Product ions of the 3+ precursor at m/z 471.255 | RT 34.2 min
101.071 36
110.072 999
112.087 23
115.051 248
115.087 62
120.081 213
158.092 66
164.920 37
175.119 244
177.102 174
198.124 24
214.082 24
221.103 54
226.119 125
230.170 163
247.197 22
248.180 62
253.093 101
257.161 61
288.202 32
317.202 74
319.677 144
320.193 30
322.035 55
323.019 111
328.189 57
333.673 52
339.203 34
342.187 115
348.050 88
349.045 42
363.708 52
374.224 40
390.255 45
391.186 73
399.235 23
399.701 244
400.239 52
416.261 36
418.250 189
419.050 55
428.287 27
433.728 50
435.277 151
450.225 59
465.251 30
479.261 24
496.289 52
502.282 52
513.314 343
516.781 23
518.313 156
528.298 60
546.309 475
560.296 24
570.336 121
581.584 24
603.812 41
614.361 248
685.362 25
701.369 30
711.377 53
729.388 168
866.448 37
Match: [TMT6plex]-STQHDTPQLR (firm, 99%)
Monoisotopic mass: 1410.7418 Da
Source protein: Type II inositol 3,4-bisphosphate 4-phosphatase (Inpp4b, Q6P1Y8)
Position in protein: 479-488
Peak assignments:
101.07: Imm-Q
110.07: Imm-H
112.09: Imm-R-NH3
158.09: y(1)-NH3
175.12: y(1)
198.12: int PQ-CO
226.12: int PQ
230.17: intact tag
253.09: int HD
257.16: y(4)++
288.20: y(2)
317.20: b(1)
333.67: b(4)-NH3++
339.20: int PQL
342.19: b(4)++
390.26: a(2)
391.19: b(5)-NH3++
399.24: y(3)-NH3
399.70: b(5)++
400.24: b(2)-H2O
416.26: y(3)
418.25: b(2)
433.73: y(7)++
450.23: b(6)++
465.25: precursor-H2O+++
496.29: y(4)-NH3
513.31: y(4)
518.31: a(3)
528.30: b(3)-H2O
546.31: b(3)
614.36: y(5)
711.38: y(6)-H2O
729.39: y(6)
866.45: y(7)

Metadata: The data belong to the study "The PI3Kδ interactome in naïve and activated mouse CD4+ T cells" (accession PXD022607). The analysed material came from Mus musculus. Recorded for this sample: material: CD4+ T cell blasts; extract: streptavidin affinity purification; mixed: p110δ-AviTag vs control pull-down, unstimulated vs TCR-stimulated. Cleaved with trypsin. The instrument was Q Exactive Plus, and the fragmentation method was HCD.